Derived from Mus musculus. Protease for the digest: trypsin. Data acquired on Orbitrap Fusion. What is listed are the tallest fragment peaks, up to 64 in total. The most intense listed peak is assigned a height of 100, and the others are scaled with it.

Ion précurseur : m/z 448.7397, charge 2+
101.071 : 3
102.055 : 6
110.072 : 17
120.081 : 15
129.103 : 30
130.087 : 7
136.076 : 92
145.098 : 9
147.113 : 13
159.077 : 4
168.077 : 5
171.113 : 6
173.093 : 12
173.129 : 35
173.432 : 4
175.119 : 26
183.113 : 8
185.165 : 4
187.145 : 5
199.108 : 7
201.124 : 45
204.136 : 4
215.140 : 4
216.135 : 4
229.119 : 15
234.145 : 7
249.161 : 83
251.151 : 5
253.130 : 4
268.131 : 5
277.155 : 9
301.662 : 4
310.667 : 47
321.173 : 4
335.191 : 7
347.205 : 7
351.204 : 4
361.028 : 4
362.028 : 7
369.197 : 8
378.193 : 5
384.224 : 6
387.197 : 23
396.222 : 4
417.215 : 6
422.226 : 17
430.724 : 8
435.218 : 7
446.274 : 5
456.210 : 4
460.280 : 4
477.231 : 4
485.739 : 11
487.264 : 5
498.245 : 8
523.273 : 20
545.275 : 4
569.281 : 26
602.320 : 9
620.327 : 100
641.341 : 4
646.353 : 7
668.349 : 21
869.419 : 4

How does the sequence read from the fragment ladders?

The precursor appears at m/z 448.7397 with charge 2+; its neutral mass is 895.465 Da.

For the y series, read from the C-terminus and start from water plus a proton (19.018):
y1 147.113: +128.095 = K
y2 234.145: +87.032 = S
y3 335.191: +101.046 = T
y4 422.226: +87.035 = S
y5 523.273: +101.047 = T
y6 620.327: +97.054 = P
Delta (MH+ - last y): 276.15 = maybe L/I + Y; order not shown

Combined: {276.15}PTSTSK. These steps give only the mass of each gap.

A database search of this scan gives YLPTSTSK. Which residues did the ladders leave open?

Gap 276.15 -> YL (276.147)
Its calculated mass is 895.465 Da, and the precursor gives 895.465.

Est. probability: 99%
Explained peaks: 620.33 y6, 136.08 immonium Y, 249.16 a2, 310.67 y6²⁺, 129.10 y1-H2O, 523.27 y5, 422.23 y4, 147.11 y1, 602.32 y6-H2O, 277.16 b2, 335.19 y3, 130.09 y1-NH3, 199.11 internal PT, 234.15 y2, 171.11 internal PT-CO, 216.14 y2-H2O, 301.66 y6-H2O²⁺